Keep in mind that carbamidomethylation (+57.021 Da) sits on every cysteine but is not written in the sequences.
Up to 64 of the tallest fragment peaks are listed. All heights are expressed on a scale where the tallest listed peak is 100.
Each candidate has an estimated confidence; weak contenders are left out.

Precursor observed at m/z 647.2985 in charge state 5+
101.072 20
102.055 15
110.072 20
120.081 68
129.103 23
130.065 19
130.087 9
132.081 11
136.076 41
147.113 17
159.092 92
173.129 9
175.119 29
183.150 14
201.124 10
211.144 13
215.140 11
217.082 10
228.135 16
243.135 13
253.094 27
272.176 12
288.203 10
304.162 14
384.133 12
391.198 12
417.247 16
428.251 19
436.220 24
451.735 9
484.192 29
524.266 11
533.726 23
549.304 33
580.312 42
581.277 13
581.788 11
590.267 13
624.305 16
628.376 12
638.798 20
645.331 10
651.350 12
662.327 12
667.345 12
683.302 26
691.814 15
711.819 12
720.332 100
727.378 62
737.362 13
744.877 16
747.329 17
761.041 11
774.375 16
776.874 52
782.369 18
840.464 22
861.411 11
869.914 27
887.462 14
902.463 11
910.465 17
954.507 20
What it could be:
  DHMVTMHDVLDAQWLYDNHKDESYLR picked at isotope +1	very likely
Mods: none; Elemental formula: C141H207N39O45S2; Bond coverage: 16 of 25; Protein match: H/ACA ribonucleoprotein complex subunit DKC1 (DKC1, O60832); Precursor neutral mass: 3231.456 Da (M+1 peak)
Labelled peaks:
101.072 20 imm(Q)
102.055 15 imm(E)
110.072 20 imm(H)
120.081 68 ?
129.103 23 ?
130.065 19 ?
130.087 9 ?
132.081 11 ?
136.076 41 imm(Y)
147.113 17 ?
159.092 92 imm(W)
173.129 9 int(VT-CO)
175.119 29 y_1+
183.150 14 ?
201.124 10 int(VT)
211.144 13 ?
215.140 11 ?
217.082 10 int(ES)
228.135 16 ?
243.135 13 ?
253.094 27 b_2+
272.176 12 ?
288.203 10 y_2+
304.162 14 y_7+++
384.133 12 b_3+
391.198 12 ?
417.247 16 ?
428.251 19 ?
436.220 24 ?
451.735 9 ?
484.192 29 b_8++
524.266 11 y_8++
533.726 23 b_9++
549.304 33 ?
580.312 42 ?
581.277 13 ?
581.788 11 ?
590.267 13 b_10++
624.305 16 ?
628.376 12 ?
638.798 20 y_10++
645.331 10 ?
651.350 12 ?
662.327 12 ?
667.345 12 y_5+
683.302 26 b_12++
691.814 15 ?
711.819 12 y_11-NH3++
720.332 100 y_11++
727.378 62 ?
737.362 13 ?
744.877 16 ?
747.329 17 b_13++
761.041 11 ?
774.375 16 ?
776.874 52 y_12++
782.369 18 y_6+
840.464 22 ?
861.411 11 ?
869.914 27 y_13++
887.462 14 ?
902.463 11 ?
910.465 17 y_7+
954.507 20 ?

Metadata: The analysed material came from Homo sapiens. Sample conditions: material: bladder tissue; method: LC-MS/MS, Q Exactive HF. Enzyme: trypsin. The technique used to fragment the peptides was HCD.